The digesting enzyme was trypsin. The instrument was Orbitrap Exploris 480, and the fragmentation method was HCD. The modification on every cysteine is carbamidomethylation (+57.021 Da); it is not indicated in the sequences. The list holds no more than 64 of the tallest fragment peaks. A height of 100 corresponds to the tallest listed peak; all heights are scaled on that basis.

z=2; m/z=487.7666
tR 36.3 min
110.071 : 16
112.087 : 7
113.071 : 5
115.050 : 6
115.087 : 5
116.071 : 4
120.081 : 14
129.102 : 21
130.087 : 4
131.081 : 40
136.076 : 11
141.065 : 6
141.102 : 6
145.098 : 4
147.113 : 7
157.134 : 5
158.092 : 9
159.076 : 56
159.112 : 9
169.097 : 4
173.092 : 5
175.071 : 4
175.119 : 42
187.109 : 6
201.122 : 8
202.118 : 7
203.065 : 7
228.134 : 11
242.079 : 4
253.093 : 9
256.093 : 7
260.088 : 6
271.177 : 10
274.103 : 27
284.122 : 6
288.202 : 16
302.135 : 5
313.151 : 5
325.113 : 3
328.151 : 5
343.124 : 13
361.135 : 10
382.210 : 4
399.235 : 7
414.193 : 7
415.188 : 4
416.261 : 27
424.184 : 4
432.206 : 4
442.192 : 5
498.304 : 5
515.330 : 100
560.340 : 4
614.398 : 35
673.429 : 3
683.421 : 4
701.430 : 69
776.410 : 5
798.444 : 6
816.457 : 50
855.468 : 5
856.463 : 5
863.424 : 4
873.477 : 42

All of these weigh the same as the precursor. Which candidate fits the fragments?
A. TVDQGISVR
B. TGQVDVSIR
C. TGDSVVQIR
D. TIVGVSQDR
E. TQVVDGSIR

Choose C, TGDSVVQIR.

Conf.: 99%
Peak identities:
515.330 → y4
701.430 → y6
159.076 → b2
816.457 → y7
873.477 → y8
175.119 → y1
131.081 → a2
614.398 → y5
274.103 → b3
416.261 → y3
288.202 → y2
343.124 → b4-H2O
228.134 → internal VQ
361.135 → b4
271.177 → y2-NH3
159.112 → internal SV-CO
158.092 → y1-NH3
203.065 → internal DS
256.093 → b3-H2O
112.087 → immonium R-NH3
399.235 → y3-NH3
284.122 → internal DSV-H2O
141.065 → b2-H2O
798.444 → y7-H2O
187.109 → internal SV
260.088 → internal GDS
498.304 → y4-NH3
442.192 → b5-H2O
855.468 → y8-H2O
302.135 → internal DSV
683.421 → y6-H2O
175.071 → internal DS-CO
242.079 → internal GDS-H2O
169.097 → internal SV-H2O